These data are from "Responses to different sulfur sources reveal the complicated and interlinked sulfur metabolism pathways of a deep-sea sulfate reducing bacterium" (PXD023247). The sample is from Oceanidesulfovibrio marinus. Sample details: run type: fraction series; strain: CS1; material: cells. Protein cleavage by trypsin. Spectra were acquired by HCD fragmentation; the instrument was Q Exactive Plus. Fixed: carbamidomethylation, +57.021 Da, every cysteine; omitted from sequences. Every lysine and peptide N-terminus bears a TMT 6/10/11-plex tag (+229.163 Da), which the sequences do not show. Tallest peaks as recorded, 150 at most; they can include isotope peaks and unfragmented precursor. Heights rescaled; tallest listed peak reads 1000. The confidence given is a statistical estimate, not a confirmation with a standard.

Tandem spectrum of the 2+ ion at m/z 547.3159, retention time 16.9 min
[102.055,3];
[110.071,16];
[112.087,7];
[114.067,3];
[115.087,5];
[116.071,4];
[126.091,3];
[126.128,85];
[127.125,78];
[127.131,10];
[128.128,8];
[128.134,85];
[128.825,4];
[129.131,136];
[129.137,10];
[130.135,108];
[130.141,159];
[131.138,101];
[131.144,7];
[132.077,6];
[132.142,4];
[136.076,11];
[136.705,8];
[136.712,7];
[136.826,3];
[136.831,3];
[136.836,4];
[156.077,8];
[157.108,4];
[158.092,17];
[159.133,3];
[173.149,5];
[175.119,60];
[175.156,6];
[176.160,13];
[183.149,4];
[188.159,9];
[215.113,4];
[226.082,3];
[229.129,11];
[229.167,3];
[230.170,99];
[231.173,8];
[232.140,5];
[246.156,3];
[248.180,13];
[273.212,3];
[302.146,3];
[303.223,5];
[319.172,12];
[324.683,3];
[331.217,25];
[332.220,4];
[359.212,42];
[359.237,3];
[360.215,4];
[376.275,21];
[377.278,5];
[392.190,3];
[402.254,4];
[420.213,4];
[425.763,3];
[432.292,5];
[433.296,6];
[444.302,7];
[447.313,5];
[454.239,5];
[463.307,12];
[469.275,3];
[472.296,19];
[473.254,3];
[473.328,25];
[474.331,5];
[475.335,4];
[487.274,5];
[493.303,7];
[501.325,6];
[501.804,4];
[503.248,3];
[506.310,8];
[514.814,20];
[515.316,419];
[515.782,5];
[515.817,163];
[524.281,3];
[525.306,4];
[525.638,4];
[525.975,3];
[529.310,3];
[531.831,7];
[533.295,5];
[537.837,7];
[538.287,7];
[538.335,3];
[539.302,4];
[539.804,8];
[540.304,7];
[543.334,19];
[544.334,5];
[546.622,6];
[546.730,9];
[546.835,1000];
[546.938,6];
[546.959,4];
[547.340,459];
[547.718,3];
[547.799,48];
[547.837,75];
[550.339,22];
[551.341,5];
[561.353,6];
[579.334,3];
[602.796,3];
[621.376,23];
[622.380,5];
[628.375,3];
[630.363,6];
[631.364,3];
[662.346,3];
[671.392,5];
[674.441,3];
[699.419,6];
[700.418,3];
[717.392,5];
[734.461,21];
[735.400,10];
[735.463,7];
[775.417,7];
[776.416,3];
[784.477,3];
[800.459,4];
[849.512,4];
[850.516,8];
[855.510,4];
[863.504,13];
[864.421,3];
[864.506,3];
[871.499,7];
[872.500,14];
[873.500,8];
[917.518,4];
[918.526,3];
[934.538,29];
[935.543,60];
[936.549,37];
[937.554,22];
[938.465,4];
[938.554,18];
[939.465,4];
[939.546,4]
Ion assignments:
R-NH3 immonium	112.087
reporter	126.128
reporter	127.125
reporter	127.131
reporter	128.128
reporter	128.134
reporter	129.131
reporter	129.137
reporter	130.135
reporter	130.141
reporter	131.138
reporter	131.144
reporter isotope	132.142
y1-H2O	157.108
y1-NH3	158.092
y1	175.119
y2-NH3	229.129
intact tag	230.170
intact tag isotope	231.173
y2	246.156
a1	303.223
b1	331.217
b1 isotope	332.220
y3	359.237
b2	402.254
a3	473.328
a3 isotope	474.331
b3	501.325
precursor-CH4SO++	515.316
precursor-CH4SO++ isotope	515.817
y5-CH4SO	529.310
y6-CH4SO	628.375
b5-CH4SO	671.392
y7-CH4SO	699.419
y7-CH4SO isotope	700.418
b5	735.400
b6-CH4SO	784.477
b7-CH4SO	855.510
Hits:
  TAVM[+15.9949]SIAR [highly likely, 85%]
  anything else [less likely, 15%]
Formula: C43[13C]4H85N12[15N]O14S; Calculated monoisotopic mass: 1092.6164 Da; Mass error: +0.8 ppm; Bond coverage: 6 of 7; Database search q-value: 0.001